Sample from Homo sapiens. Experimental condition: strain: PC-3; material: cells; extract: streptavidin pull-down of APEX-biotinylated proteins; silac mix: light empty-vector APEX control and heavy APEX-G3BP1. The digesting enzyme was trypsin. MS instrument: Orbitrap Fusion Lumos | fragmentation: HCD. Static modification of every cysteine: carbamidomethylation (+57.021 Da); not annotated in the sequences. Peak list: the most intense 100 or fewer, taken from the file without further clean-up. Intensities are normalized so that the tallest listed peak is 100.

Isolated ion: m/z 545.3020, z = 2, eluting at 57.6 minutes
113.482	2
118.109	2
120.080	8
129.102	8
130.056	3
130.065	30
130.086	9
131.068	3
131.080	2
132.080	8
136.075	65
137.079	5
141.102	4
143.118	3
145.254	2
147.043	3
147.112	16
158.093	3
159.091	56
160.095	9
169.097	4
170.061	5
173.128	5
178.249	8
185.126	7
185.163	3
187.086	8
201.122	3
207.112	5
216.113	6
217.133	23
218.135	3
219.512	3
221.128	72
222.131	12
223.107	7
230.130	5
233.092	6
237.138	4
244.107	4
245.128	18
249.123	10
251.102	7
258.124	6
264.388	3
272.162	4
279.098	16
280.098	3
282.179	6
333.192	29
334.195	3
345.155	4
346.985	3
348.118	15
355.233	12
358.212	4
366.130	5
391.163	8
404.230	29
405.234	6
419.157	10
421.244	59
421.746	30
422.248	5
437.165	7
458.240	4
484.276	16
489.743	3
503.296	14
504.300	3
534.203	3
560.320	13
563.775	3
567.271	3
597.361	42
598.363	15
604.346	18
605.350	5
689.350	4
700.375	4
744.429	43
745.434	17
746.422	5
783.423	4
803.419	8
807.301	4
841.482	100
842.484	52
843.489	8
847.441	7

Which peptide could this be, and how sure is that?
TFPFLEGLR(+10)
Posterior probability: 99%

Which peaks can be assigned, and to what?
120.080 imm F, 185.126 y1, 221.128 a2, 222.131 a2 iso1, 249.123 b2, 355.233 y3, 358.212 int PFL, 421.244 y7 2+, 421.746 y7 2+ iso1, 422.248 y7 2+ iso2, 484.276 y4, 597.361 y5, 598.363 y5 iso1, 744.429 y6, 745.434 y6 iso1, 841.482 y7, 842.484 y7 iso1, 843.489 y7 iso2

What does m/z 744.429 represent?
The ion y6 gives the peak at m/z 744.429; it corresponds to the last 6 residues (FLEGLR), charge 1+.

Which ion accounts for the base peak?
The peak at m/z 841.482 comes from y7, that is, the last 7 residues (PFLEGLR), charge 1+.

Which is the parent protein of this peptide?
Nuclear autoantigen Sp-100 (SP100, P23497), residues 71 to 79 (shared; other genes: 1).